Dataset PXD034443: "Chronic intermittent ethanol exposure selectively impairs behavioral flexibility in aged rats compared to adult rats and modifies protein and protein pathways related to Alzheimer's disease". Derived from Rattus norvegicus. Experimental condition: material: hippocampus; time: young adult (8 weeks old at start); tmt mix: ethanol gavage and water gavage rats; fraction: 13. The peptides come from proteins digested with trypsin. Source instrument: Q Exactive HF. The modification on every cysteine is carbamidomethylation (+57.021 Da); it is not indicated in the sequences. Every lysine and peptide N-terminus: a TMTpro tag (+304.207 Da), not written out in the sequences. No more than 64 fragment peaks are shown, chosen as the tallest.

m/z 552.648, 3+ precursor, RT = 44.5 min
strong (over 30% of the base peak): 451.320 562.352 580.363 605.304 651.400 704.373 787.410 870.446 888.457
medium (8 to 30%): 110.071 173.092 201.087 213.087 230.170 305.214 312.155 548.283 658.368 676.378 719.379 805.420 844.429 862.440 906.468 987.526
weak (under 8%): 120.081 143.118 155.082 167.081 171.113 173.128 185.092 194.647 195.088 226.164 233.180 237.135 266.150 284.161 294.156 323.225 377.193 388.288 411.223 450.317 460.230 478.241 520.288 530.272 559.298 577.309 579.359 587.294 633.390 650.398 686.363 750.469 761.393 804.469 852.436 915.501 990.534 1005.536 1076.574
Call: MS(-h2o)AQTSLAEK - 0.80; or something unlisted - 0.20
Neutral mass: 1654.922 Da
Assignments: y1+ (451.320); y3+ (651.400); y2+ (580.363); b4+ (704.373); b5-H2O+ (787.410); y2-H2O+ (562.352); b5+ (805.420); a4+ (676.378); int AE-CO (173.092); b7-H2O+ (987.526); tag ion (305.214); int AE (201.087); b4-H2O+ (686.363); y3-H2O+ (633.390); b7+ (1005.536); b8+ (1076.574); y1++ (226.164)